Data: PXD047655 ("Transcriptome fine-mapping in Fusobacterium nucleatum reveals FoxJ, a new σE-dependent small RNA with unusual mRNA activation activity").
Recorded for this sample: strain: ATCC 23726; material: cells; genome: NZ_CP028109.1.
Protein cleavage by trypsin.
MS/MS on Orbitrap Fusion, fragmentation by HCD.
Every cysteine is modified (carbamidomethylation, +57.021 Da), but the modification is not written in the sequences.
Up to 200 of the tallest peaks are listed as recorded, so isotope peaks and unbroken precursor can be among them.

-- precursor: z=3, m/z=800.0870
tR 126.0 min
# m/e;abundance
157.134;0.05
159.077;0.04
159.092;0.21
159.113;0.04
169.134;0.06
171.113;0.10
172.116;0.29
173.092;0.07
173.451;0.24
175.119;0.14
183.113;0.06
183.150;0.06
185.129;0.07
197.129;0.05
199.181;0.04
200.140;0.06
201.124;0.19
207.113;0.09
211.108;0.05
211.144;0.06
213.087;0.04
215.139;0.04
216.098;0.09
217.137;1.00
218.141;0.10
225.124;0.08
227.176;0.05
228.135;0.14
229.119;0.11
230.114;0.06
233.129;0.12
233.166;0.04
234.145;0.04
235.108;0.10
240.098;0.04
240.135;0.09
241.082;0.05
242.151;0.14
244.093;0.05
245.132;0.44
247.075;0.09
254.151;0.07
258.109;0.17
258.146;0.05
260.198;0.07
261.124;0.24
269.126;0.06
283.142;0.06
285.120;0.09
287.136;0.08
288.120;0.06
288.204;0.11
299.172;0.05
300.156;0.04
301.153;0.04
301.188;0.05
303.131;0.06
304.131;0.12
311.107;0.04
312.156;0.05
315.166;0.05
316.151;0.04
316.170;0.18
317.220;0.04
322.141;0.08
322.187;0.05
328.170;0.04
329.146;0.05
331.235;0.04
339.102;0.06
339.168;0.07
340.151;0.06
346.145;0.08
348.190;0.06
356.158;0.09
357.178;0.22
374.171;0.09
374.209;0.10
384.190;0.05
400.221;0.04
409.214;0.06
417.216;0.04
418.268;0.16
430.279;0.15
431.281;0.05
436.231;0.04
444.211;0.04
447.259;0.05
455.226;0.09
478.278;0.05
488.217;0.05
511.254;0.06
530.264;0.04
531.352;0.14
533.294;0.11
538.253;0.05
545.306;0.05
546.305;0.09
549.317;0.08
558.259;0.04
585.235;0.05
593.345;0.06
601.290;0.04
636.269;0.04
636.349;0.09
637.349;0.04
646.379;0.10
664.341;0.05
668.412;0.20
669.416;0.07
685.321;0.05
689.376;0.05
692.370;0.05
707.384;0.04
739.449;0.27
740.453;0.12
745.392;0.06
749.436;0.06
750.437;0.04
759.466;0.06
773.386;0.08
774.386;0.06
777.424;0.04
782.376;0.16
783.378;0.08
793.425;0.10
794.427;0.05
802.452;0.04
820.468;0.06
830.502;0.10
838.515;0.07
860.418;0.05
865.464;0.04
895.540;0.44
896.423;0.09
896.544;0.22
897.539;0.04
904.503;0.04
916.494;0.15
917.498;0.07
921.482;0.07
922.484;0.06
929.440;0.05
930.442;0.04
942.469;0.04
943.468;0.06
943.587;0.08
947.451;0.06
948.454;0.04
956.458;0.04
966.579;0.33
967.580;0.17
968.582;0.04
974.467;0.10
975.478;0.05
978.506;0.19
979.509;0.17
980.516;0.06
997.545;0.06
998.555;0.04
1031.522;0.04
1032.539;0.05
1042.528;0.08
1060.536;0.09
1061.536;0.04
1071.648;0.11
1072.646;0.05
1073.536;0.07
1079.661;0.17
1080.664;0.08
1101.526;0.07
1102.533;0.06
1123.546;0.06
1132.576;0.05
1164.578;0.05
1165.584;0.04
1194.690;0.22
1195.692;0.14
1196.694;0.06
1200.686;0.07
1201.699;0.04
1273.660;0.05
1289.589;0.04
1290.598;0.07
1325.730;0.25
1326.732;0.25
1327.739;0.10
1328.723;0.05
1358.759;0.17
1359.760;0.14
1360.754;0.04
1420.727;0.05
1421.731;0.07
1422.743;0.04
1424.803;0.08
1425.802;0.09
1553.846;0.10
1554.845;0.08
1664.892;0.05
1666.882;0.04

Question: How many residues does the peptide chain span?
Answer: 23 amino acid residues.

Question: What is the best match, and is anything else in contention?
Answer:
- MLATNSVQEVMDLAGVAHLSALK | confident, 99%

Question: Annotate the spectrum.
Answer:
y2 260.20
y3 331.24
y4 418.27
y5 531.35
y6 668.41
y7 739.45
y8 838.52
y9 895.54
y10 966.58
y11 1079.66
y12 1194.69
y13 1325.73
y14 1424.80
y15 1553.85
y15^2 777.42
b2 245.13
b3 316.17
b4 417.22
b9 974.47
b10 1073.54
y4-NH3^2 201.12
b9-H2O 956.46
a2 217.14
internal AGV 228.14
internal LAG 242.15
internal ATN-H2O 269.13
internal NSV-H2O 283.14
internal TNS-H2O 285.12
internal ATN 287.14
internal AGVA 299.17
internal DLA 300.16
internal NSV 301.15
internal TNS 303.13
internal SVQ 315.17
internal AHL 322.19
internal VQE-H2O 339.17
internal VMD 346.15
internal VQE 357.18
internal ATNS 374.17
internal LATN 400.22
internal SVQE 444.21
internal QEVM 488.22
a2 M+1 218.14
y6 M+1 669.42
y7 M+1 740.45
y9 M+1 896.54
y10 M+1 967.58
y10 M+2 968.58
b9 M+1 975.48
y11 M+1 1080.66
y12 M+1 1195.69
y12 M+2 1196.69
y13 M+1 1326.73
y13 M+2 1327.74
y14 M+1 1425.80
y15 M+1 1554.85

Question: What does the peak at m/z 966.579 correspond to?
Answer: The ion observed at m/z 966.579 is y10. It represents the last 10 residues (AGVAHLSALK), charge 1+.